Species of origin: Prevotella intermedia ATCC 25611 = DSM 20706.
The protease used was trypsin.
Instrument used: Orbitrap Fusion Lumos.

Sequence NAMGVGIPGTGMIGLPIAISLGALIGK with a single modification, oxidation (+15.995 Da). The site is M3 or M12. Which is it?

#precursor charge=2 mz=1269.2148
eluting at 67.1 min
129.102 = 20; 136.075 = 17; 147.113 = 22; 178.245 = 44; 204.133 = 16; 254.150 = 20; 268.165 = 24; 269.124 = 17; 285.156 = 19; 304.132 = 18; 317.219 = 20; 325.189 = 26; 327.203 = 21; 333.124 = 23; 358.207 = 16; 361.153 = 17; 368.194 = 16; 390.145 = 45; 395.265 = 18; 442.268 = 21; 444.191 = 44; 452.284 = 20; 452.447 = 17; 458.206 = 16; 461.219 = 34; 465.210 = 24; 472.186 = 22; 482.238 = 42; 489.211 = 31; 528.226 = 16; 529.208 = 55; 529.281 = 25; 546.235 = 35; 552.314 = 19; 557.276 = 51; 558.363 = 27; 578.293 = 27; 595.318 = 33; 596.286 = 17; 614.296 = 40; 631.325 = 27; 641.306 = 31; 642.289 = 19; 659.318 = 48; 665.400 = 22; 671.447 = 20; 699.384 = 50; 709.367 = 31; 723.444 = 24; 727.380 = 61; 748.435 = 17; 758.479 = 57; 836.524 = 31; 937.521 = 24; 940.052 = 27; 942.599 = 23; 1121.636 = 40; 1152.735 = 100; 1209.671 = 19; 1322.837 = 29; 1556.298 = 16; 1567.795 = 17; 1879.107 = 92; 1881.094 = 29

When tested against b(4) at 390.145, b(7) at 659.318 and y(20) at 1879.107, the placement at M3 holds and the placement at M12 does not. The modification lies on M3, hence NAM[Oxidation]GVGIPGTGMIGLPIAISLGALIGK.

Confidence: 99%
Identified fragments:
129.102 → y(1)-H2O
147.113 → y(1)
204.133 → y(2)
268.165 → int GIP
269.124 → b(3)-CH4SO
304.132 → int M[Oxidation]GV
317.219 → y(3)
325.189 → int GIPG
327.203 → int GVGI
333.124 → b(3)
361.153 → int M[Oxidation]GVG
390.145 → b(4)
395.265 → int LPIA
444.191 → int PGTGM
461.219 → a(5)
472.186 → b(5)-NH3
482.238 → b(6)-CH4SO
489.211 → b(5)
528.226 → b(6)-H2O
529.208 → b(6)-NH3
546.235 → b(6)
557.276 → int PGTGMI
558.363 → y(6)
595.318 → b(7)-CH4SO
631.325 → a(7)
641.306 → b(7)-H2O
642.289 → b(7)-NH3
659.318 → b(7)
671.447 → y(7)
758.479 → y(8)
940.052 → y(20)^2
942.599 → y(10)
1152.735 → y(12)
1322.837 → y(14)
1879.107 → y(20)